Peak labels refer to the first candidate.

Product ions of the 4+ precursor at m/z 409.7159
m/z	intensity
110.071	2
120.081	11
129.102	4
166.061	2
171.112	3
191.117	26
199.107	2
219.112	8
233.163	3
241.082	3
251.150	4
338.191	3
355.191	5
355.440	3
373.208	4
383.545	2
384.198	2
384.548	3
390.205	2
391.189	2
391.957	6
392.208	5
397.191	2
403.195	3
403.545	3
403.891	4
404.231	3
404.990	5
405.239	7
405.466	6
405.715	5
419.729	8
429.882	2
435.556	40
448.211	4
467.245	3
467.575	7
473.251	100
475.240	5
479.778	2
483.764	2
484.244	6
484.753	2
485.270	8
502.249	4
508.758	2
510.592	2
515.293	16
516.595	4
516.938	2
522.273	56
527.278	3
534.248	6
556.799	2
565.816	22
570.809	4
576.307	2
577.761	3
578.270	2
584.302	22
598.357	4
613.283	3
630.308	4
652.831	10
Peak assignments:
* 483.764 = y7^2
* 527.278 = y8^2 +S
* 584.302 = y9^2 +N
* 652.831 = y10^2 +H
* 435.556 = y10^3
* 473.251 = y11^3 +I
* 355.191 = y11^4
* 522.273 = y12^3 +F
* 391.957 = y12^4
* 219.112 = b2 +AF
* 191.117 = a2
* 251.150 = internal IH
* 110.071 = imm(H)
* 120.081 = imm(F)
* 355.440 = y11^4 isotope
* 392.208 = y12^4 isotope
Candidates:
#1 AFIHNSQLREHQR, probability 0.99
Error: -2.7 ppm; Share of listed intensity explained: 60%; Cleavages seen: 6 of 12; Precursor neutral mass: 1634.834 Da; Order not fixed by the main ion series: Q7-R13

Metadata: The sample: run type: standard. Note that fragmentation was by HCD. The peptides are synthetic standards.